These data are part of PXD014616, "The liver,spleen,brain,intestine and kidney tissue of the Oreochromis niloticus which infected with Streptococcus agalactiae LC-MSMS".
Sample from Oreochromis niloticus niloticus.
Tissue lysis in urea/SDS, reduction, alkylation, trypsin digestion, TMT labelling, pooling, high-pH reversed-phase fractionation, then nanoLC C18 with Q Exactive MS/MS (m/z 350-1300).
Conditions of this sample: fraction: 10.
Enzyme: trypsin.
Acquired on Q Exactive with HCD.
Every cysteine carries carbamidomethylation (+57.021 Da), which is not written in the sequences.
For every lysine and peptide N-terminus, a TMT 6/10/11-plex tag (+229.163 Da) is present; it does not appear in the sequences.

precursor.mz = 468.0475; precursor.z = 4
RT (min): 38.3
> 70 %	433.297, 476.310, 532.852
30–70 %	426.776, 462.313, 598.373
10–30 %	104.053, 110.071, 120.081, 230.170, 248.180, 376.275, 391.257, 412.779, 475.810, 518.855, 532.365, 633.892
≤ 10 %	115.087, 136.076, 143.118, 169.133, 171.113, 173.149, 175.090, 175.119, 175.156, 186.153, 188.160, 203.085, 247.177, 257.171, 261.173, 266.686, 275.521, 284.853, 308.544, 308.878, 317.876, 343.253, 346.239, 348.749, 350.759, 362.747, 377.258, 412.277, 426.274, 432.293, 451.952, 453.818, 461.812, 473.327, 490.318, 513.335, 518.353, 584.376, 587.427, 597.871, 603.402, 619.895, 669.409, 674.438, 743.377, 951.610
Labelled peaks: 376.28 is y1 +K, 433.30 is y2 +G, 532.37 is y3 +V, 266.69 is y3++, 603.40 is y4 +A, 674.44 is y5 +A, 587.43 is b1 +K, 362.75 is b2++ +H, 391.26 is b3++ +G, 261.17 is b3+++, 426.78 is b4++ +A, 284.85 is b4+++, 951.61 is b5 +V, 476.31 is b5++, 317.88 is b5+++, 532.85 is b6++ +I, 598.37 is b7++ +M, 633.89 is b8++ +A, 669.41 is b9++ +A, 143.12 is internal AV-CO, 171.11 is internal AV, 175.09 is internal MA-CO, 203.09 is internal MA, 104.05 is imm M, 110.07 is imm H, 230.17 is tag ion
Shortlist:
* KHGAVIMAAVGK [0.99]
Formula: C76[13C]12H152N19[15N]3O19S | Calculated monoisotopic mass: 1868.1638 Da | Precursor error: -1.6 ppm | Bonds covered: 11 of 11 | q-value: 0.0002 | Source protein: Hemoglobin subunit alpha-B (LOC109201896, A0A669CKH1) | Location: 59-70 | Measured neutral mass: 1868.161 Da | Stretches of unproven order: none